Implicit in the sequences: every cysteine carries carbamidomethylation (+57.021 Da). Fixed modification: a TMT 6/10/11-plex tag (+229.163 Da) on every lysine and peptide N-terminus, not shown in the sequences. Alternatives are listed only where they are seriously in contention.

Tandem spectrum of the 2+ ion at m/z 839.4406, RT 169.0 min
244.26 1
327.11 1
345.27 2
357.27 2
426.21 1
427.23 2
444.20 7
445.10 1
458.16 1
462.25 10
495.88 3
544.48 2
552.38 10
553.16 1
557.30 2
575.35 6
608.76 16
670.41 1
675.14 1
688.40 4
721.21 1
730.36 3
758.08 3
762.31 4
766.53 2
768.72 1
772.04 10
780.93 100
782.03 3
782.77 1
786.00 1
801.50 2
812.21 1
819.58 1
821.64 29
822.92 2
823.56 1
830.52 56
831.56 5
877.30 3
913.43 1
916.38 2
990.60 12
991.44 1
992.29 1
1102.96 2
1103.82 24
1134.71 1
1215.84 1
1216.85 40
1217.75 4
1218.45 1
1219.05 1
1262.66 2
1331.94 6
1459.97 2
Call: WQSMDLLIDQTV, probability 99%
Modified residues: only the fixed ones
Molecular formula: C72[13C]4H121N16[15N]O23S
Monoisotopic mass: 1676.8646 Da
Cleavages seen: 8 of 11
Ion assignments: 462.25 = y4, 575.35 = y5, 688.40 = y6, 544.48 = b2, 762.31 = b4, 877.30 = b5, 990.60 = b6, 1103.82 = b7, 1216.85 = b8, 1331.94 = b9, 1459.97 = b10, 444.20 = y4-H2O, 830.52 = p-H2O 2+, 445.10 = y4-H2O iso1, 991.44 = b6 iso1, 1217.75 = b8 iso1

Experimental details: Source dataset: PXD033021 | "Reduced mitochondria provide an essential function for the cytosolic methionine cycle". Derived from Paratrimastix pyriformis. Sample details: material: cells; tmt channels: differential centrifugation subcellular fractions (LOPIT). Peptides were produced with trypsin as the protease. Measured on Orbitrap Fusion (CID). Fragments were measured at unit resolution, so match them within 0.5 m/z.